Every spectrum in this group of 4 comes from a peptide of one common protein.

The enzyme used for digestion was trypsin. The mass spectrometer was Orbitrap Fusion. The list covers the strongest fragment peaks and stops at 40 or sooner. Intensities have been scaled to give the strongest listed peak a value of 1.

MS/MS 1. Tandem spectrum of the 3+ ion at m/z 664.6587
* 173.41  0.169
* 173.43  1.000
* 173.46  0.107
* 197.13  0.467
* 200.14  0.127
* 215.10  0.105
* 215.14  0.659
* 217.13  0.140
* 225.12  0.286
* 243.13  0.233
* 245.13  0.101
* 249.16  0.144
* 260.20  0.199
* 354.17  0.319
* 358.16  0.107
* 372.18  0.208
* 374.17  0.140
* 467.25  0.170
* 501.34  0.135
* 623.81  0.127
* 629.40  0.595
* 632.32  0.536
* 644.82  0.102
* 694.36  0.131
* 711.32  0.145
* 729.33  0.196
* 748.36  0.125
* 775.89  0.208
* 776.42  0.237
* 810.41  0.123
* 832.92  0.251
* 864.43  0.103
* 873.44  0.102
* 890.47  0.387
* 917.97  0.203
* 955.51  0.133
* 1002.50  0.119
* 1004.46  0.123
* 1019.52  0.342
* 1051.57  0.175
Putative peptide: EIELEDPFENM[+15.9949]GAQLIK
Chance of being right: 0.99
Peak labels: a2 215.14, internal PF-CO 217.13, b2-H2O 225.12, b2 243.13, internal PF 245.13, y2 260.20, b3-H2O 354.17, internal LED 358.16, b3 372.18, internal PFE 374.17, b4-H2O 467.25, y4 501.34, y11-NH3++ 623.81, y6 629.40, y11++ 632.32, b6-H2O 711.32, b6 729.33, y8-NH3 873.44, y8 890.47, y9-CH4SO 955.51, y9-NH3 1002.50, y9 1019.52

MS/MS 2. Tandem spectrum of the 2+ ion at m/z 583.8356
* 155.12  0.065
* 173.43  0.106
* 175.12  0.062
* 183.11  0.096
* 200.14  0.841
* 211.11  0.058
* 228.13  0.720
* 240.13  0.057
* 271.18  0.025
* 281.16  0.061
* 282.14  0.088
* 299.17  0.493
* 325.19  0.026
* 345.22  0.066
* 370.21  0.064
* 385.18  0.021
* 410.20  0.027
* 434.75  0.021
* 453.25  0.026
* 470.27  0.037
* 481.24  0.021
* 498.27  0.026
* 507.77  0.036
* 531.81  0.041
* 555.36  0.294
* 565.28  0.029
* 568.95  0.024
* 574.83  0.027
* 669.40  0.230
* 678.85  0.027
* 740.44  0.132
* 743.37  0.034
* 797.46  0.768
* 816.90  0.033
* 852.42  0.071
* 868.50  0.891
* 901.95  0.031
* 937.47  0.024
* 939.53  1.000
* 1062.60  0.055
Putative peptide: NLAAGANPIGLR
Chance of being right: 0.99
Peak labels: y1 175.12, a2 200.14, b2-NH3 211.11, b2 228.13, a3 271.18, b3-H2O 281.16, b3-NH3 282.14, b3 299.17, internal NPI 325.19, y3 345.22, b4 370.21, b5-NH3 410.20, y9++ 434.75, y10++ 470.27, b6-NH3 481.24, b6 498.27, y5 555.36, parent-H2O++ 574.83, y6 669.40, y7 740.44, y8 797.46, y9 868.50, y10 939.53

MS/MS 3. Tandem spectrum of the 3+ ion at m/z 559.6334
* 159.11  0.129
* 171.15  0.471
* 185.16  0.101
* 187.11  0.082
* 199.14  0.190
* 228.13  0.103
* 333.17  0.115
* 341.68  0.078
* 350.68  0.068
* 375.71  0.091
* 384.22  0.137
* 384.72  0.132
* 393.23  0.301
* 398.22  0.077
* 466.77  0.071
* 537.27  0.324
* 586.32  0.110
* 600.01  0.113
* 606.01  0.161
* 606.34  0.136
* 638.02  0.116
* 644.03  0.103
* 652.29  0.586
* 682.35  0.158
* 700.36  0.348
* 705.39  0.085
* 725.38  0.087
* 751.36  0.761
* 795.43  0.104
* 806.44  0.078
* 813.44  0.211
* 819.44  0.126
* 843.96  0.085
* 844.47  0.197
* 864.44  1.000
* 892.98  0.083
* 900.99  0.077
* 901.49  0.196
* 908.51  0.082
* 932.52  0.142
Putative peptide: VQKENTIIVDGFGEK
Chance of being right: 0.99
Peak labels: b2 228.13, y3 333.17, b6-H2O++ 341.68, b6++ 350.68, b7-H2O++ 398.22, y5 537.27, y6 652.29, b6-H2O 682.35, b6 700.36, y13++ 725.38, y7 751.36, b7-H2O 795.43, b7 813.44, y8 864.44, b8-H2O 908.51

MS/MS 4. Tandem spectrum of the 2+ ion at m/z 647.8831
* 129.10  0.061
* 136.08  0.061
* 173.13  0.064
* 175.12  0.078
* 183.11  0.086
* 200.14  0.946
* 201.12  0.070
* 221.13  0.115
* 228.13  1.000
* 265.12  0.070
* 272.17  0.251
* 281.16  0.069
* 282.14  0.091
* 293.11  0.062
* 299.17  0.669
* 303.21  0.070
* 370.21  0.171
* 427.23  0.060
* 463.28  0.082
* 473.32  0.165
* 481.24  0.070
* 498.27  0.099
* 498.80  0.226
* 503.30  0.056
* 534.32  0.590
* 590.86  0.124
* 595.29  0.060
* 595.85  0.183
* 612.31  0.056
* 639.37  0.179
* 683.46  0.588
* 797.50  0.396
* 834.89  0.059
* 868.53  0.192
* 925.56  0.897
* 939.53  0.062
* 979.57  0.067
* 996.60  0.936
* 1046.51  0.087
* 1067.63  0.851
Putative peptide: NLAAGANPIGLRK
Chance of being right: 0.99
Peak labels: y1-H2O 129.10, a2 200.14, b2 228.13, b3-H2O 281.16, b3-NH3 282.14, b3 299.17, y2 303.21, b4 370.21, b5 427.23, y9++ 463.28, y4 473.32, b6-NH3 481.24, b6 498.27, y10++ 498.80, y11++ 534.32, y12++ 590.86, b7-NH3 595.29, b7 612.31, parent-NH3++ 639.37, y6 683.46, y7 797.50, y9 925.56, y10-NH3 979.57, y10 996.60, y11 1067.63

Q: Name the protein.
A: Chaperonin GroEL (groL, C0CXN0, [Clostridium] asparagiforme).

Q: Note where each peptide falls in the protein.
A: EIELEDPFENMGAQLIK (58-74), NLAAGANPIGLR (105-116), NLAAGANPIGLRK (105-117), VQKENTIIVDGFGEK (323-337).

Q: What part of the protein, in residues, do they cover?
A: Coverage by residue: 45 of 540 (8%).